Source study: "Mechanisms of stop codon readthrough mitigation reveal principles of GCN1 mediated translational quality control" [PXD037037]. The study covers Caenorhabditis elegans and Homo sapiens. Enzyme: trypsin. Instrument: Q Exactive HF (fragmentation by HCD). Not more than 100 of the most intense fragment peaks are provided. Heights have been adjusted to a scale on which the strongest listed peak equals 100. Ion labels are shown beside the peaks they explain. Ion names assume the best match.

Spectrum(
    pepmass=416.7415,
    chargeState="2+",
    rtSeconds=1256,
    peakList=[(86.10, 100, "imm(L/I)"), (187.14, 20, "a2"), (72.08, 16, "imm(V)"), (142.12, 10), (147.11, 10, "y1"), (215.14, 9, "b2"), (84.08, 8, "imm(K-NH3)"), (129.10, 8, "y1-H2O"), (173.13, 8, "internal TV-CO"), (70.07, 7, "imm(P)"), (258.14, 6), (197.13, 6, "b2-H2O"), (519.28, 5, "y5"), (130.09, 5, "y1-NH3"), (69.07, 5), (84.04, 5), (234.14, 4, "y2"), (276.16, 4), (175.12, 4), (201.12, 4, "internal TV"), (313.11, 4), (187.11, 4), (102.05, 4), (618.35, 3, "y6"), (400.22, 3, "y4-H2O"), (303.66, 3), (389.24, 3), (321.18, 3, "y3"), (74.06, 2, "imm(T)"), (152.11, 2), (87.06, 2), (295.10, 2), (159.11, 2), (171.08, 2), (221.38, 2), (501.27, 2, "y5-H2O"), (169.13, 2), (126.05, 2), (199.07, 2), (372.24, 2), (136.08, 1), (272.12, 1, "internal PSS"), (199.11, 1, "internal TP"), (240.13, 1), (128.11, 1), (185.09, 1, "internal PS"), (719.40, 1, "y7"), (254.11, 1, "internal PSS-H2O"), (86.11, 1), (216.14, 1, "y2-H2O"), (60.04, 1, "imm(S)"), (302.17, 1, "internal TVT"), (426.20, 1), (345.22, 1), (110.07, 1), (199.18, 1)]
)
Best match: ITVTPSSK (almost certain)
Modified residues: none
Formula: C36H65N9O13
Cleavages seen: 6 of 7
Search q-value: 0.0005
Observed mass: 831.468 Da
Stretches of unproven order: T4-P5